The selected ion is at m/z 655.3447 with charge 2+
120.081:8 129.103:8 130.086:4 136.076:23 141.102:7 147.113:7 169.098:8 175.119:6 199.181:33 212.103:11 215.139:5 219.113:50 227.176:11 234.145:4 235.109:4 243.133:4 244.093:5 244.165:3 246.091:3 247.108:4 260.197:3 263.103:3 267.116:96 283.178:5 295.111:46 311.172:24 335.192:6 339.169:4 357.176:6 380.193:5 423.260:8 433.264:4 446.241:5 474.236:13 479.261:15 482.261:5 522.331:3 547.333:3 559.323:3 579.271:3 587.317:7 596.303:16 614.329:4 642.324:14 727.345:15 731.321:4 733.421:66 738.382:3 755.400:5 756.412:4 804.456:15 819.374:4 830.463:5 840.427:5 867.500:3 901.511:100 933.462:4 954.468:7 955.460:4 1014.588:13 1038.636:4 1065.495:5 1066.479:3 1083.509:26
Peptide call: LIENLMNFTSK
ID confidence: 99%
Modified residues: none | Formula: C58H96N14O18S | Monoisotopic mass: 1308.6748 Da | Precursor mass error: +0.1 ppm | Explained intensity: 21% | Cleavages seen: 9 of 10 | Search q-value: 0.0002 | Order taken from the database: none
Peak labels: 147.113 = y1 +K | 234.145 = y2 +S | 335.192 = y3 +T | 482.261 = y4 +F | 596.303 = y5 +N | 727.345 = y6 +M | 840.427 = y7 +L | 954.468 = y8 +N | 1083.509 = y9 +E | 227.176 = b2 +LI | 129.103 = y1-H2O | 130.086 = y1-NH3 | 579.271 = y5-NH3 | 1065.495 = y9-H2O | 1066.479 = y9-NH3 | 199.181 = a2 | 120.081 = Imm-F
Likely co-fragmented peptide: YMLPAPNVYLK, 2+, precursor 654.86. Ions: 260.197 = y2 | 295.111 = b2 | 423.260 = y3 | 522.331 = y4 | 733.421 = y6 | 804.456 = y7 | 901.511 = y8

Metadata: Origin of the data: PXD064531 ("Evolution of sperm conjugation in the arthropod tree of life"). Sample conditions: organism: Cuerna striata; material: spermatostyles (pooled from several males); extract: SDS-PAGE gel slice, in-gel tryptic digest; fraction: gel slice 3. Digestion: trypsin. Note that the instrument was Orbitrap Fusion Lumos.